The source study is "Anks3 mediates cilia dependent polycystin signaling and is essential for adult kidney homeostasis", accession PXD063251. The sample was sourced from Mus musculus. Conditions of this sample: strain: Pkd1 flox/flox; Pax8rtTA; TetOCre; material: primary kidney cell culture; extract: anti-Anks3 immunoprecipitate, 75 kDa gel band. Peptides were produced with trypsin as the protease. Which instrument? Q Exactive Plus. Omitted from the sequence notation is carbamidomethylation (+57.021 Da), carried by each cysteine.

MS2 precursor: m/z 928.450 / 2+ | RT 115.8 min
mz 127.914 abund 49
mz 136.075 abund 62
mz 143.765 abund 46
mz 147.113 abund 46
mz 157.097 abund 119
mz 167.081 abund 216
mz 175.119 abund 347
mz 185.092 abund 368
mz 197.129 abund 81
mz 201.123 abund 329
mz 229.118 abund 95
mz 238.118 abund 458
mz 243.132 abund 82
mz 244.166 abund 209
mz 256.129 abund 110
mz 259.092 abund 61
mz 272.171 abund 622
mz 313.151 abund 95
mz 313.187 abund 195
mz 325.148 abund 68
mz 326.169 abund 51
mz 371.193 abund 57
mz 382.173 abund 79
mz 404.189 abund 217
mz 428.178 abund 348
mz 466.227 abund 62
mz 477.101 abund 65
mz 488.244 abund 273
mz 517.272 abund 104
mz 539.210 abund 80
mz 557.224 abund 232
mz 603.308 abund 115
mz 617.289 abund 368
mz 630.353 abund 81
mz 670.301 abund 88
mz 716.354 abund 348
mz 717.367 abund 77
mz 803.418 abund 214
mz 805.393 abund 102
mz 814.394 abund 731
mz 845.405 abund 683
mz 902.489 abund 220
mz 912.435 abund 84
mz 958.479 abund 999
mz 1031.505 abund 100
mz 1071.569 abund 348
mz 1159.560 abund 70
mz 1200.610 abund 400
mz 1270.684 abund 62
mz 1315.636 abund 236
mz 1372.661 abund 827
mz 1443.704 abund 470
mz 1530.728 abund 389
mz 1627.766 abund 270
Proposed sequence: DLPSAGDEILEVESEPR
Estimated confidence: very high, 99%
Molecular formula: C78H126N20O32; Calculated mass: 1854.8847 Da; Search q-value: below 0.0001; Source protein: Translation initiation factor IF-2, mitochondrial (Mtif2, Q91YJ5); Measured neutral mass: 1854.885 Da; Order taken from the database: D1-L2, S14-E15
Peak assignments: 157.097 [internal-PS-CO]; 167.081 [internal-PS-H2O]; 175.119 [y1]; 185.092 [internal-PS]; 201.123 [a2]; 229.118 [b2]; 238.118 [internal-PSA-H2O]; 243.132 [internal-EI]; 256.129 [internal-PSA]; 272.171 [y2]; 313.151 [internal-PSAG]; 326.169 [b3]; 428.178 [internal-PSAGD]; 466.227 [b5-H2O]; 488.244 [y4]; 557.224 [internal-PSAGDE]; 617.289 [y5]; 716.354 [y6]; 805.393 [y15-H2O++]; 814.394 [y15++]; 845.405 [y7]; 958.479 [y8]; 1071.569 [y9]; 1200.610 [y10]; 1315.636 [y11]; 1372.661 [y12]; 1443.704 [y13]; 1530.728 [y14]; 1627.766 [y15]